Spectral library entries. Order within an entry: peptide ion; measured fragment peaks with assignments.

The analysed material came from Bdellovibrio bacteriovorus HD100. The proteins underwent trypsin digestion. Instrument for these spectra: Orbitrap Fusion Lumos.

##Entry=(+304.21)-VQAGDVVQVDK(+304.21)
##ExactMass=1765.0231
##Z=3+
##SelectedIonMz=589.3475
Product m/z	Abundance	assignment
183.1124	0.034
200.1389	0.030	VQ-28 internal
211.1076	0.029
226.8250	0.066
228.1338	0.070	VQ internal
230.1697	0.018
233.1804	0.015
244.0923	0.073	AGD internal
266.6747	0.059
283.6773	0.019	y2^2
302.1928	0.084
305.2139	0.041	tag ion
327.2007	0.013	VVQ internal
330.7036	0.034
355.1234	0.014
372.1504	0.019	QAGD internal
376.2881	0.021	a1
388.2151	0.043
388.2366	0.040	y4-18^2
388.2861	0.037
404.2828	0.175	b1
414.7480	0.012
423.7543	0.015
437.7510	0.037
451.3202	0.225	y1
531.3376	0.010
532.3416	0.225	b2
565.3418	0.019
566.3469	0.498	y2
603.3793	0.060	b3
643.3746	0.012	b4-17
660.4020	0.052	b4
664.4105	0.016
665.4155	0.292	y3
774.4238	0.033
775.4261	1.000	b5
793.4738	0.133	y4
846.4984	0.042	a6
857.4929	0.015
873.4948	0.018
874.4943	0.407	b6
892.5368	0.029	y5
945.5684	0.014	a7
973.5635	0.111	b7
1101.6210	0.018	b8
//
P(correct): 0.99

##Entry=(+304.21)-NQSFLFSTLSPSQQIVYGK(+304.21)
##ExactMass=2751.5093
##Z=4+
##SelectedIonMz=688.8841
Product m/z	Abundance	assignment
120.0803	0.427	immonium F
226.8183	1.000
230.1700	0.059
233.1800	0.066
242.1495	0.105	QI internal
243.3872	0.077
248.5020	0.055
305.2140	0.115	tag ion
308.6719	0.255
313.1490	0.074	PSQ internal
317.6771	0.068
324.2242	0.211
344.1543	0.069	SQQ internal
360.4276	0.062
376.2878	0.068
382.2061	0.240
404.2792	0.114
407.9083	0.075
418.2989	0.104
441.2079	0.239	PSQQ internal
447.7530	0.170
451.3182	0.656	y1
496.8692	0.067
498.2285	0.084
508.3403	0.786	y2
547.3151	0.111	b2
550.3879	0.169
554.2939	0.161	PSQQI internal
565.4071	0.064
596.3984	0.121
596.9020	0.182
616.3351	0.222	b3-18
634.3473	0.271	b3
637.3640	0.253
647.4404	0.348
671.4030	0.633	y3
696.3325	0.174
744.8959	0.073
745.3854	0.118
770.4716	0.426	y4
781.4160	0.702	b4
808.4080	0.077
808.9122	0.117
883.5582	0.088	y5
892.5038	0.101
894.4981	0.394	b5
920.4922	0.330
952.4918	0.107
952.9811	0.328
953.4998	0.119
969.4877	0.131
1014.0863	0.105
1041.5687	0.136	b6
1118.5850	0.086
1156.1466	0.078
1247.6812	0.081
1769.3361	0.073
//
P(correct): 0.99

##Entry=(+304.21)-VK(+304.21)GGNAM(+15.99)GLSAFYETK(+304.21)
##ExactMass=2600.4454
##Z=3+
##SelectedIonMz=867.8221
Product m/z	Abundance	assignment
226.8162	1.000
226.8330	0.370
230.1702	0.099
233.1801	0.065
243.3745	0.063
259.1042	0.085
262.1522	0.057
371.1815	0.054
376.2892	0.099	a1
388.2865	0.071
404.2836	0.136	b1
451.3193	0.182	y1
518.8426	0.095
552.3679	0.334	y2
568.3583	0.079	b6^2
590.3462	0.070
609.8759	0.077
633.8261	0.051
638.3868	0.076
650.2972	0.056
653.3575	0.170
670.3864	0.190	b8^2
680.9318	0.120
681.4113	0.216	y3
694.9304	0.167
712.9321	0.104
726.9277	0.165	b9^2
738.4471	0.206
745.3420	0.118
761.4435	0.101	b10-18^2
766.4424	0.229
770.4489	0.085	b10^2
773.9610	0.119
796.9545	0.085	b11-18^2
805.9626	0.152	b11^2
833.5011	0.080
844.4728	0.235	y4
846.4835	0.289
846.8283	0.259
847.4990	0.130
849.4825	0.099
969.9630	0.058
991.5406	0.198	y5
1062.5675	0.103
1149.6133	0.185	y7
1156.0619	0.089
1188.6594	0.124
1189.1696	0.248
1191.6702	0.190
1209.8812	0.059
1220.6675	0.090
1223.6766	0.080
1331.7797	0.056
//
P(correct): 0.99

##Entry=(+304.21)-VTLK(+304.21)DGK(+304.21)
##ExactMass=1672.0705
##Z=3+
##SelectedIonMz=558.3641
Product m/z	Abundance	assignment
200.9959	0.017
201.1238	0.018
226.8246	0.324
230.1697	0.135
232.1772	0.060
233.1789	0.124
305.2137	0.190	tag ion
305.2325	0.019
311.6808	0.034
343.7115	0.029
362.2355	0.030
365.8811	0.018
376.2875	0.098	a1
388.2883	0.083
404.2820	0.253	b1
404.3092	0.020
407.0143	0.019
451.3194	0.216	y1
452.2838	0.032
461.3054	0.031
475.3188	0.140
495.8034	0.022
505.3312	0.103	b2
508.3411	0.360	y2
526.3137	0.709
528.3389	0.055	y4^2
583.3738	0.179	b5^2
618.4150	0.073	b3
620.8925	0.031
622.3525	0.095
623.3658	0.161	y3
635.4013	0.191	y6^2
643.7488	0.022
664.4297	0.058
684.9348	0.127
720.9554	0.119
755.9728	0.095
756.4752	0.798
756.9734	1.000
758.9815	0.515
759.4831	0.641
888.3408	0.022
890.4842	0.098
890.5826	0.030
891.4832	0.193
895.5133	0.034
898.5495	0.022
900.5522	0.027
920.4904	0.024
953.5543	0.023
954.5587	0.133
959.5706	0.060
961.5696	0.034
1004.6154	0.059
1005.6132	0.079
1009.6286	0.056
1010.6306	0.057
1011.6312	0.069
1108.6725	0.040
1109.6716	0.080
1111.6898	0.022
1113.6844	0.036
1114.6927	0.055
1115.6816	0.029
1165.7522	0.025	b5
1212.7605	0.027
1269.8047	0.045	y6
1279.7736	0.070
1282.7776	0.031
1287.8049	0.036
1288.7902	0.035
1289.7986	0.036
1350.8066	0.374
1352.8003	0.356
1354.8035	0.257
1360.8373	0.290
1362.8447	0.281
1364.8352	0.256
//
P(correct): 0.99